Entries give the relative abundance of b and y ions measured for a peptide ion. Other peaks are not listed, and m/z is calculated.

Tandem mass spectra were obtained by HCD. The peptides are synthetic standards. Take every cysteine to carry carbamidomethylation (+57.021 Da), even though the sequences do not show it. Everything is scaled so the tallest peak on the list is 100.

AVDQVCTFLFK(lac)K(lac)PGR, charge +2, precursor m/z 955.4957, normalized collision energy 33
171.113 : 33 (b2),
175.119 : 25 (y1),
232.140 : 4 (y2),
286.140 : 16 (b3),
329.193 : 100 (y3),
414.198 : 33 (b4),
513.267 : 13 (b5),
529.309 : 56 (y4),
568.827 : 3 (y8²⁺),
729.425 : 43 (y5),
876.494 : 59 (y6),
989.578 : 49 (y7),
1136.646 : 48 (y8),
1237.694 : 53 (y9)

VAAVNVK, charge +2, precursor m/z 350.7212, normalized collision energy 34
147.113 : 2 (y1),
171.113 : 17 (b2),
242.150 : 1 (b3),
246.181 : 1 (y2),
341.218 : 1 (b4),
530.330 : 100 (y5)

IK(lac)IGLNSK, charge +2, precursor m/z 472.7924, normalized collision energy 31
147.113 : 33 (y1),
234.145 : 12 (y2),
314.207 : 65 (b2),
348.188 : 23 (y3),
416.250 : 7 (y7²⁺),
427.292 : 5 (b3),
461.272 : 4 (y4),
484.313 : 9 (b4),
518.293 : 49 (y5),
597.397 : 2 (b5),
631.377 : 100 (y6),
711.440 : 1 (b6),
798.472 : 1 (b7),
831.493 : 35 (y7)

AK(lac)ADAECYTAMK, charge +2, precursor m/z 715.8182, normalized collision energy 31
147.113 : 100 (y1),
272.160 : 51 (b2),
278.153 : 7 (y2),
343.198 : 21 (b3),
349.190 : 8 (y3),
450.238 : 6 (y4),
451.691 : 1 (y7²⁺),
458.225 : 5 (b4),
529.262 : 1 (b5),
613.301 : 9 (y5),
1082.446 : 1 (b9)

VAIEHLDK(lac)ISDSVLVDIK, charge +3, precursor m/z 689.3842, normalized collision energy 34
147.113 : 22 (y1),
171.113 : 24 (b2),
260.197 : 48 (y2),
284.197 : 2 (b3),
375.224 : 38 (y3),
413.239 : 2 (b4),
474.292 : 30 (y4),
489.766 : 16 (b8²⁺),
550.298 : 16 (b5),
587.376 : 54 (y5),
589.824 : 8 (b10²⁺),
647.338 : 2 (b11²⁺),
663.382 : 18 (b6),
686.445 : 17 (y6),
773.477 : 34 (y7),
778.409 : 39 (b7),
827.457 : 5 (y14²⁺),
888.504 : 28 (y8),
891.978 : 2 (y15²⁺),
948.520 : 5 (y16²⁺),
960.520 : 3 (b17²⁺),
975.536 : 74 (y9),
978.525 : 100 (b8),
984.038 : 4 (y17²⁺),
1088.620 : 11 (y10),
1091.609 : 22 (b9),
1178.642 : 2 (b10),
1288.736 : 2 (y11),
1293.668 : 5 (b11),
1380.701 : 4 (b12),
1403.763 : 5 (y12),
1516.847 : 3 (y13)

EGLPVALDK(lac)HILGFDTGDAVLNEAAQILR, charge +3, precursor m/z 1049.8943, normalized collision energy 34
175.119 : 24 (y1),
187.071 : 33 (b2),
288.203 : 11 (y2),
300.155 : 9 (b3),
397.208 : 4 (b4),
401.287 : 10 (y3),
496.277 : 12 (b5),
529.346 : 12 (y4),
567.314 : 4 (b6),
600.383 : 20 (y5),
671.420 : 39 (y6),
708.398 : 2 (b13²⁺),
800.462 : 25 (y7),
914.505 : 82 (y8),
1027.589 : 100 (y9),
1126.658 : 30 (y10),
1132.600 : 6 (b10),
1197.695 : 24 (y11),
1245.684 : 8 (b11),
1312.722 : 7 (y12),
1358.768 : 4 (b12),
1369.743 : 14 (y13),
1415.789 : 3 (b13),
1424.764 : 2 (y26²⁺),
1470.791 : 13 (y14),
1585.818 : 9 (y15),
1732.886 : 3 (y16),
1789.908 : 14 (y17),
1902.992 : 8 (y18)

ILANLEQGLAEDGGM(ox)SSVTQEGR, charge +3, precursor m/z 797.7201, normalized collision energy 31
175.119 : 62 (y1),
181.095 : 5 (y3²⁺),
227.175 : 48 (b2),
232.140 : 70 (y2),
245.124 : 8 (y4²⁺),
295.648 : 8 (y5²⁺),
298.213 : 13 (b3),
361.183 : 23 (y3),
412.255 : 33 (b4),
489.242 : 21 (y4),
525.340 : 4 (b5),
590.289 : 100 (y5),
654.382 : 43 (b6),
689.358 : 88 (y6),
720.307 : 22 (y14²⁺),
776.390 : 89 (y7),
782.441 : 2 (b7),
839.462 : 33 (b8),
863.422 : 86 (y8),
952.546 : 17 (b9),
1023.583 : 3 (b10),
1067.479 : 2 (y10),
1124.500 : 22 (y11),
1139.534 : 8 (y22²⁺),
1152.626 : 14 (b11),
1239.527 : 18 (y12),
1267.653 : 6 (b12),
1368.570 : 8 (y13),
1439.607 : 10 (y14),
1528.731 : 4 (b15),
1609.712 : 6 (y16)

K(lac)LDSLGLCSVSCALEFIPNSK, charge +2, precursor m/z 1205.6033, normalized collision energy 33
147.113 : 7 (y1),
234.145 : 14 (y2),
314.207 : 13 (b2),
348.188 : 6 (y3),
429.234 : 14 (b3),
445.241 : 100 (y4),
516.266 : 8 (b4),
558.325 : 11 (y5),
629.350 : 4 (b5),
686.372 : 5 (b6),
705.393 : 6 (y6),
799.456 : 3 (b7),
834.436 : 6 (y7),
947.520 : 3 (y8),
1018.557 : 3 (y9),
1232.619 : 2 (b11)

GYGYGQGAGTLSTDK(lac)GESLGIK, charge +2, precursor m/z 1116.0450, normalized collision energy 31
147.113 : 29 (y1),
221.092 : 42 (b2),
260.197 : 11 (y2),
278.114 : 46 (b3),
317.218 : 66 (y3),
430.302 : 18 (y4),
441.177 : 10 (b4),
498.198 : 16 (b5),
517.334 : 42 (y5),
626.257 : 20 (b6),
646.377 : 6 (y6),
683.278 : 8 (b7),
703.398 : 59 (y7),
739.391 : 3 (y14²⁺),
754.315 : 17 (b8),
774.909 : 2 (y15²⁺),
803.420 : 5 (y16²⁺),
811.337 : 2 (b9),
857.881 : 1 (b17²⁺),
867.449 : 3 (y17²⁺),
895.960 : 14 (y18²⁺),
903.515 : 40 (y8),
912.385 : 9 (b10),
957.939 : 1 (b19²⁺),
977.492 : 5 (y19²⁺),
1006.003 : 5 (y20²⁺),
1018.542 : 22 (y9),
1025.469 : 11 (b11),
1087.534 : 4 (y21²⁺),
1112.501 : 3 (b12),
1119.589 : 48 (y10),
1206.621 : 100 (y11),
1319.705 : 33 (y12),
1328.575 : 2 (b14),
1420.753 : 19 (y13),
1477.774 : 63 (y14),
1528.691 : 2 (b15),
1548.812 : 18 (y15),
1605.833 : 45 (y16),
1733.892 : 3 (y17),
1790.913 : 14 (y18)

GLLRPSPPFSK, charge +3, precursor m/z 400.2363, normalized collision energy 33
147.113 : 100 (y1),
171.113 : 30 (b2),
234.145 : 78 (y2),
381.213 : 17 (y3),
440.298 : 18 (b4),
458.256 : 8 (y8²⁺),
478.266 : 44 (y4),
514.798 : 55 (y9²⁺),
571.340 : 9 (y10²⁺),
575.319 : 36 (y5),
624.383 : 28 (b6)

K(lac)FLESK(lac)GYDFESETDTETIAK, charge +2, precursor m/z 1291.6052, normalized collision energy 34
147.113 : 15 (y1),
218.150 : 31 (y2),
348.192 : 100 (b2),
432.282 : 31 (y4),
461.276 : 81 (b3),
590.318 : 19 (b4),
662.372 : 24 (y6),
777.399 : 19 (y7),
878.447 : 24 (y8),
1094.521 : 26 (y10),
1223.564 : 20 (y11),
1370.632 : 25 (y12),
1485.659 : 18 (y13),
1705.744 : 19 (y15)